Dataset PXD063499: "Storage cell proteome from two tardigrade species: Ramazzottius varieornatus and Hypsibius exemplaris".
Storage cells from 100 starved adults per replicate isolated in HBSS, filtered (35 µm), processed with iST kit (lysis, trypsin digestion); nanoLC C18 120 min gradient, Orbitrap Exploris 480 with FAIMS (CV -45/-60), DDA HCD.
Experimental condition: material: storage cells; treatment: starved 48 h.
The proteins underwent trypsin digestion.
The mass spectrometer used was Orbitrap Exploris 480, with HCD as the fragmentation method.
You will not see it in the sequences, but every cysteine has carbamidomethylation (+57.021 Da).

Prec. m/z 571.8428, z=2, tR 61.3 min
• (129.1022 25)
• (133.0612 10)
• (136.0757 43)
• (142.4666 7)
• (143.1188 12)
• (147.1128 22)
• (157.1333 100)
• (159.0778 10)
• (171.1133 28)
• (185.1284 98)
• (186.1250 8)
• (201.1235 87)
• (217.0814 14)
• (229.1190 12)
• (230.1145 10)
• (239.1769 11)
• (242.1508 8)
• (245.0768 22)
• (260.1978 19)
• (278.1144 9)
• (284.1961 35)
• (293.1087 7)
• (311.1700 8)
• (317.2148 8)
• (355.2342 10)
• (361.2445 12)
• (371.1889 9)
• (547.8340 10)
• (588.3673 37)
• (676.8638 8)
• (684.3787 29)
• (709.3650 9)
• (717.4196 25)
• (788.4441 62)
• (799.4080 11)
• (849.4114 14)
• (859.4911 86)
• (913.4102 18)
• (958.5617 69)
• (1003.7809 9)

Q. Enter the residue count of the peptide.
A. It has 12 residues.

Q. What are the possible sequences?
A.
1. AIVAAEGVATLK (99%)

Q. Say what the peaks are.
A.
- 129.10: y1-H2O
- 143.12: int(VA-CO)
- 147.11: y1
- 157.13: a2
- 171.11: int(VA)
- 185.13: b2
- 242.15: int(VAA)
- 260.20: y2
- 284.20: b3
- 355.23: b4
- 361.24: y3
- 588.37: y6
- 717.42: y7
- 788.44: y8
- 859.49: y9
- 958.56: y10

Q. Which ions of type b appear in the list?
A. b2, b3 and b4.

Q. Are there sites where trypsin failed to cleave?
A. No site was missed.

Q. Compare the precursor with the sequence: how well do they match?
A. +0.3 ppm, based on a calculated m/z of 571.8426.

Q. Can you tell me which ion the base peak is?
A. The ion observed at m/z 157.1333 is a2. It represents the first 2 residues (AI), charge 1+, minus CO.